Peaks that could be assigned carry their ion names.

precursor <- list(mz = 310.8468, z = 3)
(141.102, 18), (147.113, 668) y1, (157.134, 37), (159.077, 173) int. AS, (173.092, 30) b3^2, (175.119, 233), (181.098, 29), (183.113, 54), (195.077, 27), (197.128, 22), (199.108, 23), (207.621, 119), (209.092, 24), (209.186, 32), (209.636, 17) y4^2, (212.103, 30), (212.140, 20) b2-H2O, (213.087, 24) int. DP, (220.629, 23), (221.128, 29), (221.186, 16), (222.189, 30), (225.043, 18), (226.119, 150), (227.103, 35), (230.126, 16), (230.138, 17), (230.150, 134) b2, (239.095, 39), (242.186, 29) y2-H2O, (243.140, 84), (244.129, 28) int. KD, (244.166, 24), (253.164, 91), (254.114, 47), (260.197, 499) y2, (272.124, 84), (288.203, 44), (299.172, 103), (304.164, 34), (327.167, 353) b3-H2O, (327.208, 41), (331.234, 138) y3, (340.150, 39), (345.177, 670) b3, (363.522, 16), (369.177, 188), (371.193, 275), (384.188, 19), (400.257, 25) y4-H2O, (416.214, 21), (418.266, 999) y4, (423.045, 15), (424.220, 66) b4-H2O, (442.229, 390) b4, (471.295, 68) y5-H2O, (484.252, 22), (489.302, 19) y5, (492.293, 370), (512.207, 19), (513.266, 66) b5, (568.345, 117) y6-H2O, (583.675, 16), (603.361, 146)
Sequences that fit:
  TKDPASALK, probability 99%
Mods: none; Calculated monoisotopic mass: 929.5182 Da; Precursor mass error: +0.4 ppm; Matched intensity: 62%; Cleavages seen: 7 of 8; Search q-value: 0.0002; Protein: Pseudouridylate synthase 7 homolog (Pus7, Q91VU7); Species: Mus musculus; Neutral mass: 929.519 Da

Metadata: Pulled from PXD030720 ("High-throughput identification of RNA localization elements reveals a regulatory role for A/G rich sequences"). This one is from Mus musculus. Sample conditions: material: RNA pull-down eluate from differentiated neuronal cell lysate; extract: desthiobiotinylated RNA affinity purification. Protein digestion was performed with trypsin. The instrument in this experiment was Q Exactive HF. Peaks come from MaxQuant's processed lists, in which most multiply charged fragments are given as 1+.